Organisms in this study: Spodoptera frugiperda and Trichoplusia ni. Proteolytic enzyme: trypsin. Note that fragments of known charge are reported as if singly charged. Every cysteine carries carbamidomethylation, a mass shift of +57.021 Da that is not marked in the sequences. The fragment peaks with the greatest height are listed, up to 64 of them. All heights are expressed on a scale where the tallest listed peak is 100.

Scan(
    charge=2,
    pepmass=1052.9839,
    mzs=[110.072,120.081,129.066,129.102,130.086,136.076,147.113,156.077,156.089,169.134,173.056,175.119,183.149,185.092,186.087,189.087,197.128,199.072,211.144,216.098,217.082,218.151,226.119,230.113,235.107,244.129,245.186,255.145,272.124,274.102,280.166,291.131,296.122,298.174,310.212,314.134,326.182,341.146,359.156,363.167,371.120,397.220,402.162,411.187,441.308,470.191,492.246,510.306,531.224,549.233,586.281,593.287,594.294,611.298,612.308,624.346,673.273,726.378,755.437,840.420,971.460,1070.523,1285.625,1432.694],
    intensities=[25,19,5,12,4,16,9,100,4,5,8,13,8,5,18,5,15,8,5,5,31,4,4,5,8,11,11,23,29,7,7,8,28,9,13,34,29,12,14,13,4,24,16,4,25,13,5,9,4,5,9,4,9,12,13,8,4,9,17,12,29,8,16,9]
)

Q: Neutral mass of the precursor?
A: 2103.953 Da = 2 × (m/z − 1.00728).

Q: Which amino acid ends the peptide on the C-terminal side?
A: The residue is histidine (H).

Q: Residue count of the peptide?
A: Its length is 20 residues.

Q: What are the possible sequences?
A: DGVSEGQFSQVMNSELAAVH
Certainty: 99%

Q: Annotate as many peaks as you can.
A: 110.072 [Imm-H], 120.081 [Imm-F], 156.077 [y1], 173.056 [b2], 186.087 [internal GQ], 189.087 [internal SE-CO], 199.072 [internal SE-H2O], 216.098 [internal SQ], 217.082 [internal SE], 235.107 [internal FS], 244.129 [a3], 255.145 [y2], 272.124 [b3], 274.102 [internal SEG], 326.182 [y3], 341.146 [b4-H2O], 359.156 [b4], 363.167 [internal QFS], 397.220 [y4], 402.162 [internal SEGQ], 470.191 [b5-H2O], 510.306 [y5], 673.273 [b7], 726.378 [y7], 840.420 [y8], 971.460 [y9], 1070.523 [y10], 1285.625 [y12], 1432.694 [y13]

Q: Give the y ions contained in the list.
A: y1, y2, y3, y4, y5, y7, y8, y9, y10, y12 and y13.

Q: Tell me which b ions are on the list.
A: b2, b3, b4 and b7.